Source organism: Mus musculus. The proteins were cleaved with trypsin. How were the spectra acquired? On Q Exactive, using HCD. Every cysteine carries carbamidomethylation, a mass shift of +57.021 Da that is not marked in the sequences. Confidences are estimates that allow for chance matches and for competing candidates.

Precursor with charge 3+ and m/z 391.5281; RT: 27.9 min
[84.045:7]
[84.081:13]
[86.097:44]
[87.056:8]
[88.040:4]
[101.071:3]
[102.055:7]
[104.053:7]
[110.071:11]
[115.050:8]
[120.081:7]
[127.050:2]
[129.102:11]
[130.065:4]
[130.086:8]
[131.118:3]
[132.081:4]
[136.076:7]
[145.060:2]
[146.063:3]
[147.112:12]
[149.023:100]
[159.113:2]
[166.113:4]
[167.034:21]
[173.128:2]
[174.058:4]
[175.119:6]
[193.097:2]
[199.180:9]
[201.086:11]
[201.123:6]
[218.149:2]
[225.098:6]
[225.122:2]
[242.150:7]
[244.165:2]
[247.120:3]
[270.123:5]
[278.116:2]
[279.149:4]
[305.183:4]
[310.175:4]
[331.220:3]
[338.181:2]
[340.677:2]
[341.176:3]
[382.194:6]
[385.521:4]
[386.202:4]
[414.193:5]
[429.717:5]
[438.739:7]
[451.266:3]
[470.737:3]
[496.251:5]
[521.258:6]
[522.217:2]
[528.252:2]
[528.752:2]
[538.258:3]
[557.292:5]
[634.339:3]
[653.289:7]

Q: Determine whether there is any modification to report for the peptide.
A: No, none to report.

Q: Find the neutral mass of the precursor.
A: The m/z less the proton mass (1.00728), all multiplied by 3, is 1171.562 Da.

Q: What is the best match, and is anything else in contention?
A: QWSHISESAK
Estimated confidence: 0.99

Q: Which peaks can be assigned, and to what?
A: Imm-E-H2O 84.045, Imm-K-NH3 84.081, Imm-L/I 86.097, a1 101.071, Imm-E 102.055, Imm-H 110.071, y1-H2O 129.102, y1-NH3 130.086, y1 147.112, y2-NH3 201.123, y2 218.149, b4++ 270.123, y3 305.183, internal SHI 338.181, parent-H2O+++ 385.521, y7++ 386.202, y8++ 429.717, y5 521.258, b4-NH3 522.217, y6 634.339

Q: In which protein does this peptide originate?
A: Peripheral plasma membrane protein CASK (Cask, O70589), residues 241 to 250.

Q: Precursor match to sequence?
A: Theoretical m/z 391.5280; mass error +0.2 ppm.

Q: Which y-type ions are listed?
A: y1, y2, y3, y5, y6, y7 and y8.